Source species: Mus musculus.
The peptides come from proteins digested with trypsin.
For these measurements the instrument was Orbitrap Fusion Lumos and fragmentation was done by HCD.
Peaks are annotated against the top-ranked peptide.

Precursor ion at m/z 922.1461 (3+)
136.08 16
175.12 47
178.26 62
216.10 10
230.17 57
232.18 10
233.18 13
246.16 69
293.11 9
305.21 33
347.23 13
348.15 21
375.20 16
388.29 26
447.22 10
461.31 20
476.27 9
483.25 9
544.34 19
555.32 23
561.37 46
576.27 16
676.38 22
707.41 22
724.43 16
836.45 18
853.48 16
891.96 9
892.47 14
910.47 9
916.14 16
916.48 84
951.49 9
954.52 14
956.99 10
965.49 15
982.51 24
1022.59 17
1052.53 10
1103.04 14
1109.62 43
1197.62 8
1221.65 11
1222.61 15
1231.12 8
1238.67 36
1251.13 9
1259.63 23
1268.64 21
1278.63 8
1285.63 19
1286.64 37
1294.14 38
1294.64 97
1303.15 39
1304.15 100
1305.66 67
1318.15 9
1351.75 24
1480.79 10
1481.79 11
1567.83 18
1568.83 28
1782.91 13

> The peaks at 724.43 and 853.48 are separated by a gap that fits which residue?
A gap of 129.05 fits glutamate (E), residue mass 129.04.

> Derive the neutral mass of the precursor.
2763.416 Da; that is (m/z − 1.00728) times 3.

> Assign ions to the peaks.
175.12 y1 +R | 246.16 y2 +A | 375.20 y3 +E | 1022.59 y6 +SQK[+304.2071] | 1109.62 y7 +S | 555.32 y7²⁺ | 1238.67 y8 +E | 1351.75 y9 +L | 676.38 y9²⁺ | 1480.79 y10 +E | 1567.83 y11 +S | 1782.91 y13 +SQ | 891.96 y13²⁺ | 561.37 b2 +QK[+304.2071] | 724.43 b3 +Y | 853.48 b4 +E | 982.51 b5 +E | 1197.62 b7 +SQ | 1221.65 y8-NH3 | 544.34 b2-NH3 | 707.41 b3-NH3 | 836.45 b4-NH3 | 965.49 b5-NH3 | 483.25 b5-NH3²⁺ | 1052.53 b6-NH3 | 916.14 prec-H2O³⁺ | 916.48 prec-NH3³⁺ | 216.10 int. SQ | 293.11 int. YE | 136.08 imm Y | 305.21 tag ion | 892.47 y13²⁺ 13C | 1481.79 y10 13C | 1568.83 y11 13C

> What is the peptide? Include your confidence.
{"QK[+304.2071]YEESQSELESSQK[+304.2071]EAR": "almost certain"}

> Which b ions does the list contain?
b2, b3, b4, b5 and b7.